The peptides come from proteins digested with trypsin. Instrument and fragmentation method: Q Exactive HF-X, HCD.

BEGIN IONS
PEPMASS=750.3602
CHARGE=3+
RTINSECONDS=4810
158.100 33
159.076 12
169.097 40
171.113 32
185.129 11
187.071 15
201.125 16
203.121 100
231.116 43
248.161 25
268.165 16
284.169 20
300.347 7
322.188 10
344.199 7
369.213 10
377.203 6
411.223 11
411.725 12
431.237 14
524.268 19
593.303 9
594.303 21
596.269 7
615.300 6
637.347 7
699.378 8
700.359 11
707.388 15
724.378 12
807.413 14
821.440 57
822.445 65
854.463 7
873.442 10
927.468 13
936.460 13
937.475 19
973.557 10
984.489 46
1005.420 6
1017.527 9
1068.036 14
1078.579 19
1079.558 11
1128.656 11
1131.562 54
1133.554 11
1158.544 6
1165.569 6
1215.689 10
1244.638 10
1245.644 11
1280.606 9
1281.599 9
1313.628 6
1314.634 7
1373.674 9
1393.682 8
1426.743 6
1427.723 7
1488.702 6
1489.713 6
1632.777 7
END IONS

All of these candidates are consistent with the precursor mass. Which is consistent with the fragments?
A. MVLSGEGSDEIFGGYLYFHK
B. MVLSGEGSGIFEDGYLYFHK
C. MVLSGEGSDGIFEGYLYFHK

A, which is MVLSGEGSDEIFGGYLYFHK. Series b and y, matched ions: 14 for A, 9 for B and 10 for C.

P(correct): 0.99
Peak annotations: 203.121: a2 | 1131.562: y9 | 984.489: y8 | 231.116: b2 | 594.303: y4 | 284.169: y2 | 707.388: y5 | 431.237: b4 | 927.468: y7 | 1245.644: y10 13C | 1244.638: y10 | 1373.674: y11 | 344.199: b3 | 1632.777: y14 | 1005.420: b10 | 1489.713: y12 13C | 1488.702: y12